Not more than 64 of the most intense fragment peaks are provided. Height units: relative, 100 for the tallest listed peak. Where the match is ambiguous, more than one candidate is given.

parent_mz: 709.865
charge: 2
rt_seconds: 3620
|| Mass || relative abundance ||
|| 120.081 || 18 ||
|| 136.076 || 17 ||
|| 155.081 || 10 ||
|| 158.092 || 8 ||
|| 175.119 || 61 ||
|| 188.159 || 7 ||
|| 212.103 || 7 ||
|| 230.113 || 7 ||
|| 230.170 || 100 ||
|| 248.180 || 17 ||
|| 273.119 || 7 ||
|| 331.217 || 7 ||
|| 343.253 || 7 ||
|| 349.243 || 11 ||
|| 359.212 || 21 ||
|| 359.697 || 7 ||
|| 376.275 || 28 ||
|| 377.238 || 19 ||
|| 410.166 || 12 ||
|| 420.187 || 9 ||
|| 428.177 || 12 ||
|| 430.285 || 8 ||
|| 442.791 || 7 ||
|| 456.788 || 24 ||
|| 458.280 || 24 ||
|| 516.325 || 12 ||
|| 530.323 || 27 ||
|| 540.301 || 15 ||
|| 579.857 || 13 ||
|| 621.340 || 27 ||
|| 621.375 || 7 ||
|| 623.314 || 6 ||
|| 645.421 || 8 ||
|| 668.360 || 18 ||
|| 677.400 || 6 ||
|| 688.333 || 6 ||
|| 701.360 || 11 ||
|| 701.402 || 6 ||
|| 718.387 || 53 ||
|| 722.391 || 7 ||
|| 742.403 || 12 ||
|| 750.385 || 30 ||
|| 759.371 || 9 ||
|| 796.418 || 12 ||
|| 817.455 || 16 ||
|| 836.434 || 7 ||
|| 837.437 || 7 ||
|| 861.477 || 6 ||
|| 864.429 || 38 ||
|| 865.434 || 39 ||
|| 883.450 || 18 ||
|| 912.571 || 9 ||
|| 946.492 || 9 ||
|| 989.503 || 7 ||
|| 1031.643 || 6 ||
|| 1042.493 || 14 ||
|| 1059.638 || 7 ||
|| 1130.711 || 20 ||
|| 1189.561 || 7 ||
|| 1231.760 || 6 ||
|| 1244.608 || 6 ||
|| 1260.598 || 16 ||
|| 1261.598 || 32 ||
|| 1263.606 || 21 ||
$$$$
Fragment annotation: 175.119 = y1 +R | 623.314 = y5 | 1042.493 = y8 +YQQ | 377.238 = b1 +[+229.1629]-F | 540.301 = b2 +Y | 668.360 = b3 +Q | 796.418 = b4 +Q | 883.450 = b5 +S | 1244.608 = b8 +VFD | 158.092 = y1-NH3 | 273.119 = y2-NH3 | 420.187 = y3-NH3 | 865.434 = b5-H2O | 349.243 = a1 | 120.081 = F immonium | 136.076 = Y immonium | 230.170 = cleaved tag
Peptide candidates:
1. [+229.1629]-FYQQSVFDR (confidence 99%)
Modified residues: a TMT 6/10/11-plex tag on the N-terminus; Calculated monoisotopic mass: 1417.7193 Da; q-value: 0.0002; Protein match: Post-GPI attachment to proteins factor 3 (PGAP3, Q7K0P4); Location: 57-65; Protein's organism: Drosophila melanogaster

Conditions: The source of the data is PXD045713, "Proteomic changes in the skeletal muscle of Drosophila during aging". The sample material stems from Drosophila melanogaster. Conditions of this sample: run type: fraction series; strain: w1118; material: thorax (skeletal muscle), male; mixed conditions: age 1 week and 8 weeks; fraction: 1. Digestion was done with trypsin. Tandem mass spectra were obtained on Orbitrap Fusion by means of HCD fragmentation.